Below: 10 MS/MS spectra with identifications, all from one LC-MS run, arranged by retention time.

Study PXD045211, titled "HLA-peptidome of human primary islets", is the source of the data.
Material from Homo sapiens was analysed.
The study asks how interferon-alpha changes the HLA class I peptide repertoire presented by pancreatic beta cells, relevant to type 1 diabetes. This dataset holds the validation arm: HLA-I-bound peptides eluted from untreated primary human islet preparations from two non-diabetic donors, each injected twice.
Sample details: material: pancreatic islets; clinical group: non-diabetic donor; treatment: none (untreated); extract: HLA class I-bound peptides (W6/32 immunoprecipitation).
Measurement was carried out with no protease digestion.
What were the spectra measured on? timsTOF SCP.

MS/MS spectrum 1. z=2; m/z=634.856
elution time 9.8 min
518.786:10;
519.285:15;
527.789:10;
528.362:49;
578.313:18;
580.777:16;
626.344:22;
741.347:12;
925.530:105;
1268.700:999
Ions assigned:
1268.70,precursor
925.53,y8
528.36,y4
626.34,precursor-NH3++
578.31,y10++
741.35,b7
518.79,y9-H2O++
527.79,y9++
Leading candidate: LTEPNADPRKK, 90%
Modifications: none
Calculated monoisotopic mass: 1267.6884 Da
Explained intensity: 98%
Bond coverage: 4 of 10
Protein match: Importin-7 (IPO7, O95373)
Taxon: Homo sapiens

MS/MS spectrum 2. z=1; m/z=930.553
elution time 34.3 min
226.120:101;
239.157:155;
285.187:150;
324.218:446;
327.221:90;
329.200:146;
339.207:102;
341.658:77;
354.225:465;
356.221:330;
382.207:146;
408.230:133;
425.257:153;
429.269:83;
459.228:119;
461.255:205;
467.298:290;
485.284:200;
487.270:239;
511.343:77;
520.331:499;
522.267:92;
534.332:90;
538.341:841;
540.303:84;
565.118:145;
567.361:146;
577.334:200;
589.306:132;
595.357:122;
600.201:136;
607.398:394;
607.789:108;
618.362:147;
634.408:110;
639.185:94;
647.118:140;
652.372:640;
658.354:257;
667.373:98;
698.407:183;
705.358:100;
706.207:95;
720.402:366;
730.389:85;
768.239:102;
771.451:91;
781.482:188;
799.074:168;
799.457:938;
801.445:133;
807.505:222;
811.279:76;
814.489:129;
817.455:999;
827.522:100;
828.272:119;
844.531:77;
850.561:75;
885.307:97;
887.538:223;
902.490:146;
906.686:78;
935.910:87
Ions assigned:
817.46,y8
799.46,b8
538.34,b5
652.37,b7
520.33,b5-H2O
720.40,y7
467.30,b4
577.33,b6-H2O
425.26,int(PQKA)
567.36,a6
595.36,b6
339.21,b3
771.45,a8
Leading candidate: LPQKAGGFL, 99%
Modifications: none
Calculated monoisotopic mass: 929.5335 Da
Explained intensity: 41%
Bond coverage: 8 of 8
Protein match: Phosphoglycerate kinase 1 (PGK1, P00558)
Taxon: Homo sapiens

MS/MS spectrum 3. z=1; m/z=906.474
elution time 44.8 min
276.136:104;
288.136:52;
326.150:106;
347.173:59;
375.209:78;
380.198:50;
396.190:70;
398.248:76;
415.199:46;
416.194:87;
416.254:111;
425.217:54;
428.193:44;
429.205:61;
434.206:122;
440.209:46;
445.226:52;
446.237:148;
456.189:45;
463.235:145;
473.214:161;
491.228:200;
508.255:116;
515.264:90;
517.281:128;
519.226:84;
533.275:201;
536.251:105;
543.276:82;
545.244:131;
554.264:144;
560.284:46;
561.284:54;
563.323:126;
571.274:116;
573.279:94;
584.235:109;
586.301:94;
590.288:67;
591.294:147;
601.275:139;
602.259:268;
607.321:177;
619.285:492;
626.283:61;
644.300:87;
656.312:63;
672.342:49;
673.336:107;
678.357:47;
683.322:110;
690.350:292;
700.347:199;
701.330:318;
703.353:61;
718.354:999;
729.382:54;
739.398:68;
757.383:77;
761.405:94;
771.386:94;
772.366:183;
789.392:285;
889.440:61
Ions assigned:
718.35,b7
619.29,b6
701.33,b7-NH3
789.39,b8
602.26,b6-NH3
491.23,b5
700.35,b7-H2O
772.37,b8-NH3
473.21,b5-H2O
446.24,int(AFQV)
591.29,a6
463.24,a5
601.28,b6-H2O
563.32,y5
434.21,int(QSAF)
416.25,y4
326.15,b4-H2O
276.14,int(FQ)
771.39,b8-H2O
761.41,a8
375.21,int(FQV)
398.25,y4-H2O
889.44,precursor-NH3
347.17,int(AFQ)
Leading candidate: GQSAFQVAV, 99%
Modifications: none
Calculated monoisotopic mass: 905.4607 Da
Explained intensity: 57%
Bond coverage: 5 of 8
Protein match: NF-kappa-B inhibitor zeta (NFKBIZ, Q9BYH8)
Taxon: Homo sapiens

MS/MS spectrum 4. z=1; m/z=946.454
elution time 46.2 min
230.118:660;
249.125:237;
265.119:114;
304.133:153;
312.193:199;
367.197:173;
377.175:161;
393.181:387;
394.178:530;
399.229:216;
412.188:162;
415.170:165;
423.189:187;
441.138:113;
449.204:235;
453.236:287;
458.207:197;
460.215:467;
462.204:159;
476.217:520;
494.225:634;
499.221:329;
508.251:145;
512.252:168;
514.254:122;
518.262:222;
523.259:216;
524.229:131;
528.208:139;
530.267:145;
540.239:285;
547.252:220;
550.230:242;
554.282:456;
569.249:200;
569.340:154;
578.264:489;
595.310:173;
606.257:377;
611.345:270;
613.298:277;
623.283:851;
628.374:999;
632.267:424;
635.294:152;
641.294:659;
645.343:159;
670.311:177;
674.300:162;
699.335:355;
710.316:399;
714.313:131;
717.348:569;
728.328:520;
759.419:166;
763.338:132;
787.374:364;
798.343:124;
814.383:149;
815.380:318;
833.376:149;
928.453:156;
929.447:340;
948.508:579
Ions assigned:
623.28,b5-H2O
230.12,b2
641.29,b5
494.23,b4
717.35,y6
394.18,int(YTF-H2O)
476.22,b4-H2O
728.33,b6
554.28,y5
710.32,b6-H2O
393.18,b3
699.34,y6-H2O
499.22,int(YTFS)
453.24,y4
540.24,int(QYTF)
613.30,a5
423.19,int(TFSS)
412.19,int(YTF)
928.45,precursor-H2O
798.34,b7-NH3
Leading candidate: TQYTFSSI, 99%
Modifications: none
Calculated monoisotopic mass: 945.4444 Da
Explained intensity: 45%
Bond coverage: 5 of 7
Protein match: FACT complex subunit SSRP1 (SSRP1, Q08945)
Taxon: Homo sapiens

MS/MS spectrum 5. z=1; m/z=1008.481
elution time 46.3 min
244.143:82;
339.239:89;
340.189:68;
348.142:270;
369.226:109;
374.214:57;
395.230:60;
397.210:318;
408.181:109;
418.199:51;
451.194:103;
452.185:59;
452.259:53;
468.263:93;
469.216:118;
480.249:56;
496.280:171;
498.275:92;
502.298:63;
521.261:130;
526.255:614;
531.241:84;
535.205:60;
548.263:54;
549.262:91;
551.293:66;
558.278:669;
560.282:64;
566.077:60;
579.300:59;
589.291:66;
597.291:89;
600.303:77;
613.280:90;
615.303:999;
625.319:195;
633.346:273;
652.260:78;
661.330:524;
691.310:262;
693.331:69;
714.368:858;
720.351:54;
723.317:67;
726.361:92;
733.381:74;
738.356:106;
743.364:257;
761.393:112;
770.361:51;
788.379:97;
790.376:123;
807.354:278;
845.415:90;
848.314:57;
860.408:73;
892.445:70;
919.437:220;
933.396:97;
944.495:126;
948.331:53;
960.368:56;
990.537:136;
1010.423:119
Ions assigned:
615.30,y6
714.37,y7
558.28,y5
661.33,b6
397.21,int(GPIE)
633.35,a6
348.14,y3
919.44,b8
790.38,b7
451.19,b4
845.42,y8
597.29,y6-H2O
340.19,int(PIE)
548.26,b5
Leading candidate: YMVGPIEEA, 99%
Modifications: none
Calculated monoisotopic mass: 1007.4634 Da
Explained intensity: 47%
Bond coverage: 8 of 8
Protein match: ATP synthase F(1) complex subunit beta, mitochondrial (ATP5F1B, P06576)
Taxon: Homo sapiens

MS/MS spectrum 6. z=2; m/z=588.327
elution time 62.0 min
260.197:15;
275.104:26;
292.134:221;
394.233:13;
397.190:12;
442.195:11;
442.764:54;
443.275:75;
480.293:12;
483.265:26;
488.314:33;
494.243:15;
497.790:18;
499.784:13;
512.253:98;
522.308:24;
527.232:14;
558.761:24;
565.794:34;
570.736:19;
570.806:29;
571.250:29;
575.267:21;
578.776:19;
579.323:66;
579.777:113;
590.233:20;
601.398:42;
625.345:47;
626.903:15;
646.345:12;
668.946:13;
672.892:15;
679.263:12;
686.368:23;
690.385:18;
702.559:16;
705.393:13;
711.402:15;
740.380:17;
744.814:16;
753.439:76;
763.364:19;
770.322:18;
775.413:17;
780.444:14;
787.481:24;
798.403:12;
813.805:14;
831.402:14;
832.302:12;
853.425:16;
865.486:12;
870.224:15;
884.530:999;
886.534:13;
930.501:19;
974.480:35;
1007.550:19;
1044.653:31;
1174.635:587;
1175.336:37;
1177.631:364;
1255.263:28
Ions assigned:
884.53,y7
292.13,b2
512.25,int(PWLD)
753.44,int(PWLDLK)
579.32,precursor-H2O++
442.76,y7++
625.35,int(PWLDL)
601.40,y5
488.31,y4
275.10,b2-NH3
787.48,y6
575.27,b4
497.79,y8-H2O++
260.20,y2
Leading candidate: YQPWLDLKI, 99%
Modifications: none
Calculated monoisotopic mass: 1174.6386 Da
Explained intensity: 47%
Bond coverage: 5 of 8
Protein match: Sorting nexin-14 (SNX14, Q9Y5W7)
Taxon: Homo sapiens

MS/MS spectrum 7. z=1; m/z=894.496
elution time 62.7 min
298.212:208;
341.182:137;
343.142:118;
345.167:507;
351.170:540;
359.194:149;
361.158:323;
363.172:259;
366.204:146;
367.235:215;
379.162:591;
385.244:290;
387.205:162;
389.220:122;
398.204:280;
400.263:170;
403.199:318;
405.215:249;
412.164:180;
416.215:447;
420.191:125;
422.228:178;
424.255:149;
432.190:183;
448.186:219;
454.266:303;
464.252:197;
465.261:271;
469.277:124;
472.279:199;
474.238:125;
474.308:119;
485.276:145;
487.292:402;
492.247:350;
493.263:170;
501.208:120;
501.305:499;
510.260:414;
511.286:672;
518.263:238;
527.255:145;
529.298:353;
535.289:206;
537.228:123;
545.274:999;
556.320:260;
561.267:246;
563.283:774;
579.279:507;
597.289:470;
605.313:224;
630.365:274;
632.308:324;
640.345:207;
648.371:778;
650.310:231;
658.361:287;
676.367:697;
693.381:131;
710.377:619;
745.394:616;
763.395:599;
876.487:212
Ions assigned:
648.37,a7
676.37,b7
511.29,b6-H2O
710.38,y7
745.39,b8-H2O
763.40,b8
379.16,int(SSGF)
579.28,y6-H2O
501.31,a6
597.29,y6
510.26,y5
529.30,b6
492.25,y5-H2O
454.27,b5-H2O
385.24,b4
658.36,b7-H2O
405.22,y4-H2O
367.24,b4-H2O
876.49,precursor-H2O
298.21,b3
472.28,b5
366.20,y3
Leading candidate: ALLSSGFSL, 99%
Modifications: none
Calculated monoisotopic mass: 893.4858 Da
Explained intensity: 47%
Bond coverage: 7 of 8

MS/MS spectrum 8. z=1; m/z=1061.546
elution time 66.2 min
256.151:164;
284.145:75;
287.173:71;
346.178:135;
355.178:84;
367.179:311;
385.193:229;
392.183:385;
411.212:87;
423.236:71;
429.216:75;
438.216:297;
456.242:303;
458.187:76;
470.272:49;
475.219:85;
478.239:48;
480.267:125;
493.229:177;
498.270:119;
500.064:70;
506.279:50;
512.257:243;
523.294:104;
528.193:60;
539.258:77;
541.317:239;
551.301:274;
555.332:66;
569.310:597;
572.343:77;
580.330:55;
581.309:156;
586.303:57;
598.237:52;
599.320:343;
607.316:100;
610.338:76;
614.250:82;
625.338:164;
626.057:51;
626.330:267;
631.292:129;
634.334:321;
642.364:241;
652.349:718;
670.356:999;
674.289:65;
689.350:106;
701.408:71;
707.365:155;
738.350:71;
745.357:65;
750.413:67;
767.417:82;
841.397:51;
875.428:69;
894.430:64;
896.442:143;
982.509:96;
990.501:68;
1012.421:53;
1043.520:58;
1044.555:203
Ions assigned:
670.36,b6
652.35,b6-H2O
569.31,b5
392.18,y3
599.32,int(PWTLT)
367.18,int(PWT-H2O)
438.22,b4-H2O
551.30,b5-H2O
642.36,a6
541.32,a5
385.19,int(PWT)
493.23,y4
707.37,y6
896.44,b8
498.27,int(PWTL)
689.35,y6-H2O
475.22,y4-H2O
355.18,b3
767.42,b7
284.15,int(PW)
875.43,y7-H2O
990.50,y8
1043.52,precursor-H2O
Leading candidate: APWTLTPEF, 99%
Modifications: none
Calculated monoisotopic mass: 1060.5229 Da
Explained intensity: 58%
Bond coverage: 6 of 8

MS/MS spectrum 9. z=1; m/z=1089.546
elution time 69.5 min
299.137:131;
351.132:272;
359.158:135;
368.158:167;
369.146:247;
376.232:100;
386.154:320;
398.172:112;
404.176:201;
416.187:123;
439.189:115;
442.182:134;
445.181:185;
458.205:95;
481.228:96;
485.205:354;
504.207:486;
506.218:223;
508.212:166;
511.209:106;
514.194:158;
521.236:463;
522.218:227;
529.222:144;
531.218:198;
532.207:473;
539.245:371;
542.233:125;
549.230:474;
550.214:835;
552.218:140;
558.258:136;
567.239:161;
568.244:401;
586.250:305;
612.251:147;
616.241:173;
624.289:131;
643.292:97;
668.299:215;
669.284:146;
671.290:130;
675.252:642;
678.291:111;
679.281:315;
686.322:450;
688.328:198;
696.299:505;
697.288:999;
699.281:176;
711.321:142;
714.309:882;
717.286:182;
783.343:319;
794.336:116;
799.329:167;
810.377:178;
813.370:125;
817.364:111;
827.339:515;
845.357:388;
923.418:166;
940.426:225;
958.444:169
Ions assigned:
697.29,b6-NH3
714.31,b6
550.21,b5-NH3
827.34,b7-H2O
696.30,b6-H2O
549.23,b5-H2O
686.32,a6
845.36,b7
539.25,a5
485.21,int(SSYF)
386.15,b4-H2O
940.43,b8-H2O
404.18,b4
958.44,b8
567.24,b5
529.22,int(SYFM)
442.18,int(YFM)
439.19,int(TSSY)
398.17,int(SYF)
817.36,a7
376.23,y3
Leading candidate: QTSSYFMLI, 99%
Modifications: none
Calculated monoisotopic mass: 1088.5212 Da
Explained intensity: 46%
Bond coverage: 5 of 8
Protein match: Lithostathine-1-alpha (REG1A, P05451)
Taxon: Homo sapiens

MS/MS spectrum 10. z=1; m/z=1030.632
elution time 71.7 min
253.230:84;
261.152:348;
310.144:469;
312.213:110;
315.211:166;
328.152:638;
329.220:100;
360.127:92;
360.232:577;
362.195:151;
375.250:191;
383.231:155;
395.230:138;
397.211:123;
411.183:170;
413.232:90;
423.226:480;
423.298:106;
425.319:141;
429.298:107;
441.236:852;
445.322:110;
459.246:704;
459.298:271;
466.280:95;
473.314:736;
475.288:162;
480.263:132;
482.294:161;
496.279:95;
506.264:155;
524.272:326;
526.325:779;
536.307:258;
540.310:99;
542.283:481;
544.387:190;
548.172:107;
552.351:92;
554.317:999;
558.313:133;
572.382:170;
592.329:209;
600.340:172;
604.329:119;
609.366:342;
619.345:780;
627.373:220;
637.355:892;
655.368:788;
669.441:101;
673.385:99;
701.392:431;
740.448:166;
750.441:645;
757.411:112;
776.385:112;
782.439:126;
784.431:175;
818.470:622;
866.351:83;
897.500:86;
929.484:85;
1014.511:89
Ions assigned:
441.24,y4-H2O
473.31,b4
459.25,y4
328.15,int(PTE)
818.47,y7
360.23,b3
310.14,int(PTE-H2O)
544.39,a5
572.38,b5
362.20,y3
558.31,y5
445.32,a4
669.44,b6
540.31,y5-H2O
Leading candidate: VLFLVPTEI, 99%
Modifications: none
Calculated monoisotopic mass: 1029.6110 Da
Explained intensity: 31%
Bond coverage: 5 of 8
Protein match: Bile salt-activated lipase (CEL, P19835)
Taxon: Homo sapiens